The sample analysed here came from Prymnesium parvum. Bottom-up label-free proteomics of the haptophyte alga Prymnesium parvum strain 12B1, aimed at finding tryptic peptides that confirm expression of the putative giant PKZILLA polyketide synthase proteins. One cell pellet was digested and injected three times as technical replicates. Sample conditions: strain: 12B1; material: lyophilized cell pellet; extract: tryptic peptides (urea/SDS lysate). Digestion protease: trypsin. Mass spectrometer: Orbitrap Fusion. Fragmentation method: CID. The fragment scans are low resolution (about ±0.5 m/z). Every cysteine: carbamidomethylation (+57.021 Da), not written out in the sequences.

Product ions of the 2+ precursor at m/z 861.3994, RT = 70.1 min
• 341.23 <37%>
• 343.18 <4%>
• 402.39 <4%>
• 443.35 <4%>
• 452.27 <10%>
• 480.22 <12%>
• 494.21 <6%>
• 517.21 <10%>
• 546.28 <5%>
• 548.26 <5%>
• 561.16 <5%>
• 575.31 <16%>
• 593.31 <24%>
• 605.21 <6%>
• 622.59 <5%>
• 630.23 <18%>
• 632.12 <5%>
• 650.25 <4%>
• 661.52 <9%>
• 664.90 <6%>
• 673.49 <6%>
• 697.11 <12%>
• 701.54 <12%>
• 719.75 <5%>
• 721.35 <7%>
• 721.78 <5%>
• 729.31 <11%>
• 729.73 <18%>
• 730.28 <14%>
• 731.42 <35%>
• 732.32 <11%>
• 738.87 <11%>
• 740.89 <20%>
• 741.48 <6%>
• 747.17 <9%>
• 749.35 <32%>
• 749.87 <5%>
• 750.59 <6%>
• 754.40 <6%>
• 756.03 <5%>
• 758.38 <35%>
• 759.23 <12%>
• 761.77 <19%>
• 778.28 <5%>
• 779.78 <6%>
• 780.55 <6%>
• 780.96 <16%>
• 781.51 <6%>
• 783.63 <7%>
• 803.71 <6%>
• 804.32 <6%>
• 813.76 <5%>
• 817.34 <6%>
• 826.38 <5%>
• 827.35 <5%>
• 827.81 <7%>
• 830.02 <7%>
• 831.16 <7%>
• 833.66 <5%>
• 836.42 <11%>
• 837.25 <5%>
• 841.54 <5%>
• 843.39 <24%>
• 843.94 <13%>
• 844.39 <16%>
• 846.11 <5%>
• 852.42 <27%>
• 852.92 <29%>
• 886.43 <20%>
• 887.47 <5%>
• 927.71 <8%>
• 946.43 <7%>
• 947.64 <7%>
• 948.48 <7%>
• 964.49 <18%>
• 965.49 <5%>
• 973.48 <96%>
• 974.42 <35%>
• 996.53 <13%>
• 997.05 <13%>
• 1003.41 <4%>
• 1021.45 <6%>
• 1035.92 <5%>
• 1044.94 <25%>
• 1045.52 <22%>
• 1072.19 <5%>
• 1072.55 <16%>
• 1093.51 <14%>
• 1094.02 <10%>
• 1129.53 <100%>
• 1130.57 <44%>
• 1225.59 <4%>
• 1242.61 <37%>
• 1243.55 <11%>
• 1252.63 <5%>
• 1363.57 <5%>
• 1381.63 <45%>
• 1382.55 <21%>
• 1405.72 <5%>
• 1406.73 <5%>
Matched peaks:
y3 341.23
a5 or y4-H2O 452.27
b5 480.22
b6-H2O 575.31
b6 593.31
y5 630.23
b7 650.25
b8-H2O 731.42
b8-H2O M+1 732.32
y14²⁺ 738.87
b8 749.35
y7 758.38
y7 M+1 759.23
b9 836.42
b9 M+1 837.25
precursor-H2O²⁺ 852.42
y8 886.43
y8 M+1 887.47
b10-H2O 946.43
b10 964.49
b10 M+1 965.49
y9 973.48
y9 M+1 974.42
b11-H2O 1003.41
b11 1021.45
y10 1072.55
y11 1129.53
y11 M+1 1130.57
y12-NH3 1225.59
y12 1242.61
y12 M+1 1243.55
b13 1252.63
b14-H2O 1363.57
b14 1381.63
b14 M+1 1382.55
y13 1405.72
y13 M+1 1406.73
Proposed peptide: GMGAYLGVSQGACEPPK
How sure: 99%
Monoisotopic mass: 1720.7913 Da; Matched intensity: 58%; Bonds covered: 12 of 16; From protein: Cytosol aminopeptidase domain-containing protein (AB1Y20_015781, A0AB34K1E9); Location: 861-877